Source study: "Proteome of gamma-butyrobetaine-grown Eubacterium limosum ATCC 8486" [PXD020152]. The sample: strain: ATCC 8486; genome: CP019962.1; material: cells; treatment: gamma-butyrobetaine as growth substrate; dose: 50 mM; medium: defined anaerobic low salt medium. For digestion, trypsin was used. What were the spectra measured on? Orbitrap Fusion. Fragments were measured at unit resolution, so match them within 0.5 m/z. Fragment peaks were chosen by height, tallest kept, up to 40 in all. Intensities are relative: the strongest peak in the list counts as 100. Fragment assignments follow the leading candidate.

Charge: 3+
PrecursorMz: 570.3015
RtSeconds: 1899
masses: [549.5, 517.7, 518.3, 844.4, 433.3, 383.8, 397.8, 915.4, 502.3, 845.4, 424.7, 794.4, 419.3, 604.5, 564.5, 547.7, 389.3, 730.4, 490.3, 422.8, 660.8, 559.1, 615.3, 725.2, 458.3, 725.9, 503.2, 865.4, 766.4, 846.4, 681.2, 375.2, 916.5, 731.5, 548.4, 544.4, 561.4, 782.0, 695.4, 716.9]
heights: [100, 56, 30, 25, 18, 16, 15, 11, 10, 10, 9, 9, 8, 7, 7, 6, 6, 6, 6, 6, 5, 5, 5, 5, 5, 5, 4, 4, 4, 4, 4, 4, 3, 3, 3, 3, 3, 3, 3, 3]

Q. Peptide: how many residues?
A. 16 amino acid residues.

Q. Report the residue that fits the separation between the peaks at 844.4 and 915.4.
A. Between the peaks lies a gap of 71.0, matching alanine (A), for which the residue mass is 71.0.

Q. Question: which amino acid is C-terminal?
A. Lysine (K).

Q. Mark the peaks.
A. 389.3 [y3 +ELK], 502.3 [y4 +L], 730.4 [y6 +DI], 844.4 [y7 +N], 915.4 [y8 +A], 458.3 [y8++], 518.3 [y14+++], 681.2 [b7], 794.4 [b8 +I], 397.8 [b8++], 865.4 [b9 +A], 433.3 [b9++], 490.3 [b10++ +N], 547.7 [b11++ +D], 660.8 [b13++ +IL], 782.0 [b15++ +EL], 424.7 [b9-NH3++ or b9-H2O++], 503.2 [y4 iso1], 731.5 [y6 iso1], 845.4 [y7 iso1], 916.5 [y8 iso1]

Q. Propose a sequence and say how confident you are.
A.
- VGDHASNIANDILELK (confident, 99%)